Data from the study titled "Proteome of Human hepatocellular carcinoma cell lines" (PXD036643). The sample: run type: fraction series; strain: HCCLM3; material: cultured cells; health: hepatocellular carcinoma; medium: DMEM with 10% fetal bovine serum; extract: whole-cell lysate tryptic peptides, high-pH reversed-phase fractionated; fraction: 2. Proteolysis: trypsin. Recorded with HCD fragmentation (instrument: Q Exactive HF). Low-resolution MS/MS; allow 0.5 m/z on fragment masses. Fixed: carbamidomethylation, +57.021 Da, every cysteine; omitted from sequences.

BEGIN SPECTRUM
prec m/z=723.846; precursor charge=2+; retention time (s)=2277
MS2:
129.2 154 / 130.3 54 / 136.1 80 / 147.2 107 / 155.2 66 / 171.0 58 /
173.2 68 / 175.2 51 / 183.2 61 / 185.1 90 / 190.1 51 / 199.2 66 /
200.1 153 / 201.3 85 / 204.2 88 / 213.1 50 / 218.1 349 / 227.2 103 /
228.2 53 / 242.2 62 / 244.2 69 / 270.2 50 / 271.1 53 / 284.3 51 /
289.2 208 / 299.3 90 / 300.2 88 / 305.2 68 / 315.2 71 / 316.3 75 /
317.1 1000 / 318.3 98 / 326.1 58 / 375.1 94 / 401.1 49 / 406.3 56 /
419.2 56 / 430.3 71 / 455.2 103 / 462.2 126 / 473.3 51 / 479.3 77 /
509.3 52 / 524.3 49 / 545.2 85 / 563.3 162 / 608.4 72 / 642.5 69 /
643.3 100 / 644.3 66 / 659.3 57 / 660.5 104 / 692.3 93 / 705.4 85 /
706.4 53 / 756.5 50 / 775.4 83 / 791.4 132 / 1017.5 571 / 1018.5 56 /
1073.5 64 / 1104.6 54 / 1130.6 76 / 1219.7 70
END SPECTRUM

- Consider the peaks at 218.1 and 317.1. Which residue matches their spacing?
  The spacing comes out at 99.0. That corresponds to valine (V), residue mass 99.1.

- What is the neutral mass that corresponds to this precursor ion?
  M = (m/z − 1.00728) × 2 = 1445.677 Da.

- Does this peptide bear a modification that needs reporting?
  None.

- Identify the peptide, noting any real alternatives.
  1) CGVIPEVETSGGNK [99%]

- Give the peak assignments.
  129.2 y1-H2O; 147.2 y1; 190.1 a2; 200.1 b2-H2O; 218.1 b2; 244.2 y2-NH3; 289.2 a3; 299.3 b3-H2O; 317.1 b3; 375.1 y4; 430.3 b4; 462.2 y5; 545.2 y6-H2O; 563.3 y6; 692.3 y7; 791.4 y8; 1017.5 y10; 1018.5 y10 isotope; 1130.6 y11

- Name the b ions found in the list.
  b2, b3 and b4.